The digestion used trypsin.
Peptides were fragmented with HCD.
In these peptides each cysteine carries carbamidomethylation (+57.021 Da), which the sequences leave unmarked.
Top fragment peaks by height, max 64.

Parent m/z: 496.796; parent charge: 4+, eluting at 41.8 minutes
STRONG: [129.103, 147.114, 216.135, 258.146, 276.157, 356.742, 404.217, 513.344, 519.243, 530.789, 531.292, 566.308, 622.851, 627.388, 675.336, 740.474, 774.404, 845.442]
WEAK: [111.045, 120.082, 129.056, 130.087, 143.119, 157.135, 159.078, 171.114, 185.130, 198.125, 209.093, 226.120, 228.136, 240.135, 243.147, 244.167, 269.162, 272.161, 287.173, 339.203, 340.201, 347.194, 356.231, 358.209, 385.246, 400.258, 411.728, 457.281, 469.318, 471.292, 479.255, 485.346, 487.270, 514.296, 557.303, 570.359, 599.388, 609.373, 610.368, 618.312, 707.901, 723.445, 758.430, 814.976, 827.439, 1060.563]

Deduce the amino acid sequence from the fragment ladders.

The neutral mass is 1983.155 Da for the 4+ precursor at m/z 496.796.

y fragments, read from the C-terminus, starting with one water and one proton (19.018):
y1 147.114: +128.096 = K
y2 276.157: +129.043 = E
y3 347.194: +71.037 = A
y4 404.217: +57.023 = G
y5 519.243: +115.026 = D
y6 618.312: +99.069 = V
y7 675.336: +57.024 = G
y8 774.404: +99.068 = V
y9 845.442: +71.038 = A
y11 1060.563: +215.121 = tentatively K + S, order unknown
Step from the final y ion to the whole peptide (MH+): 923.60 = an unresolved gap

Here is the b series, read from the N-terminus and starting from a proton (1.007):
b2 228.136: +227.129 = tentatively A + R, or L/I + N, or Q + V, order unknown
b3 356.231: +128.095 = K
b4 469.318: +113.087 = L/I
b5 570.359: +101.041 = T
b6 627.388: +57.029 = G
b7 740.474: +113.086 = L/I

Between the cleavages of b 740.474 and y 1060.563, by the precursor mass: 184.13 = tentatively A + L/I, order unknown

What the steps support is {227.129}KLTGL{184.13}{215.121}AVGVDGAEK; they leave the rest open. I and L are not distinguished.

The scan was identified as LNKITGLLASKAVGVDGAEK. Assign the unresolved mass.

LN accounts for the 227.129 gap (calc. 227.127).
LA accounts for the 184.13 gap (calc. 184.121).
SK accounts for the 215.121 gap (calc. 215.127).
Its calculated mass is 1983.136 Da, and the precursor gives 1983.155.

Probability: 99%
Peak assignments:
y1-H2O: 129.103
y1-NH3: 130.087
GL-CO internal: 143.119
y1: 147.114
LA-CO internal: 157.135
TG internal: 159.078
GL internal: 171.114
LA internal: 185.130
SK-H2O internal: 198.125
SK internal: 216.135
b2: 228.136
NK internal: 243.147
y2-H2O: 258.146
ASK-H2O internal: 269.162
ITG internal: 272.161
y2: 276.157
ASK internal: 287.173
b3-NH3: 339.203
y3: 347.194
b3: 356.231
ASKA internal: 358.209
ITGL internal: 385.246
KITG internal: 400.258
y4: 404.217
NKIT internal: 457.281
b4: 469.318
y10++: 487.270
y5: 519.243
y11++: 530.789
y11++ isotope: 531.292
y12-H2O++: 557.303
y12++: 566.308
b5: 570.359
a6: 599.388
b6-H2O: 609.373
y6: 618.312
y13++: 622.851
b6: 627.388
y7: 675.336
y15++: 707.901
b7-NH3: 723.445
b7: 740.474
y16++: 758.430
y8: 774.404
y17++: 814.976
y9-H2O: 827.439
y9: 845.442
y11: 1060.563